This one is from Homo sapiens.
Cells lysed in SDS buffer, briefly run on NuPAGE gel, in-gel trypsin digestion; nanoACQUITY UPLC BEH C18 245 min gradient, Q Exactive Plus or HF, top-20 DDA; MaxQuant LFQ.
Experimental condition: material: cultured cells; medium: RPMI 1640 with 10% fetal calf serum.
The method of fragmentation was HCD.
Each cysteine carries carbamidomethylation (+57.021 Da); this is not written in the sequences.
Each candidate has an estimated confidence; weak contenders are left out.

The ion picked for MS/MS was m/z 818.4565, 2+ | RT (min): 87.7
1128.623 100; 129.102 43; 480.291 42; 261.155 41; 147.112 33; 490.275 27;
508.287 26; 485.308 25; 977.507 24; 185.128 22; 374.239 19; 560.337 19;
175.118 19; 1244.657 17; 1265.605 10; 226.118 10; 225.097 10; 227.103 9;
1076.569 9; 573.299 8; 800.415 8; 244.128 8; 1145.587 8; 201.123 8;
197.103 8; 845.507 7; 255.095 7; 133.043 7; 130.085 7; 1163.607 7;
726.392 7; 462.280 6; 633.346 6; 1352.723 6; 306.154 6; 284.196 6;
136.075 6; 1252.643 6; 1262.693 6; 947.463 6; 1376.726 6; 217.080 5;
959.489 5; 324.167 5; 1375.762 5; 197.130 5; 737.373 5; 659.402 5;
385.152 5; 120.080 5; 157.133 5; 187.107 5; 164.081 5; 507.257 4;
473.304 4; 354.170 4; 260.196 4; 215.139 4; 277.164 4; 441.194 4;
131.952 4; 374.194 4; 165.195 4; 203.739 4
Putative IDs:
1) AIVSHPADSVVSVLNK - firm, 99%
Mods: none | Formula: C72H122N20O23 | Monoisotopic mass: 1634.8992 Da | Matched intensity: 73% | Cleavages seen: 11 of 15 | Protein match: Solute carrier family 25 member 3 (SLC25A3, Q00325) | Residues: 278-293 | Species: Homo sapiens | Order taken from the database: A1-I2, P6-D8, S9-V10
Interpreted peaks:
129.102	y1-H2O
130.085	y1-NH3
147.112	y1
157.133	a2
185.128	b2
187.107	int. VS
197.103	int. SH-CO
225.097	int. SH
244.128	y2-NH3
261.155	y2
284.196	b3
306.154	int. HPA
324.167	int. VSH
374.239	y3
473.304	y4
480.291	a5
490.275	b5-H2O
508.287	b5
560.337	y5
573.299	b12-H2O²⁺
633.346	y12²⁺
659.402	y6
726.392	y14²⁺
845.507	y8
959.489	b10-H2O
977.507	b10
1076.569	b11
1128.623	y11
1145.587	b12-H2O
1163.607	b12
1244.657	b13-H2O
1352.723	y13
1375.762	b14